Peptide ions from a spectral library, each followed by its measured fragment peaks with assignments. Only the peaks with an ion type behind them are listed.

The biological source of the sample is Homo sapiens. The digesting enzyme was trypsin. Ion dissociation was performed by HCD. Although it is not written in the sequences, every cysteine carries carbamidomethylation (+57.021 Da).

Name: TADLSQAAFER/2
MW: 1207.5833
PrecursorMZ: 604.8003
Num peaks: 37
145.098 45 a2+
173.093 36 b2+
175.119 11 y1+
201.124 14 int. LS
216.098 4 int. SQ
229.119 5 int. DL
270.109 4 b3-H2O+
287.135 3 y2-NH3+
288.119 76 b3+
304.162 5 y2+
316.150 3 int. DLS
373.210 8 a4+
383.193 2 b4-H2O+
401.205 4 b4+
434.202 2 y3-NH3+
451.231 13 y3+
470.224 3 b5-H2O+
488.235 4 b5+
505.245 2 y4-NH3+
522.268 22 y4+
593.306 40 y5+
595.793 2 p-H2O++
598.285 2 b6-H2O+
687.330 2 b7+
703.352 2 y6-H2O+
704.338 7 y6-NH3+
721.364 36 y6+
790.386 3 y7-H2O+
791.377 5 y7-NH3+
808.396 100 y7+
903.473 2 y8-H2O+
904.463 2 y8-NH3+
921.481 28 y8+
1018.498 4 y9-H2O+
1019.489 4 y9-NH3+
1036.508 57 y9+
1107.544 4 y10+
Match confidence: firm, 99%

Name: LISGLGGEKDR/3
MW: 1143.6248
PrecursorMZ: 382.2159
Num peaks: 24
102.055 10 imm(E)
112.087 8 imm(R-NH3)
158.092 4 y1-NH3+
175.119 70 y1+
199.180 87 a2+
227.175 13 b2+
240.133 12 int. ISG-H2O
258.142 13 int. ISG
290.146 3 y2+
302.655 3 y5++
331.166 40 y6++
387.708 37 y7++
416.213 27 y8++
418.239 14 y3+
450.729 4 y9-H2O++
459.735 74 y9++
516.275 7 y10++
547.279 8 y4+
604.304 26 y5+
644.297 3 y6-NH3+
661.326 100 y6+
774.407 11 y7+
831.425 11 y8+
918.459 8 y9+
Match confidence: firm, 99%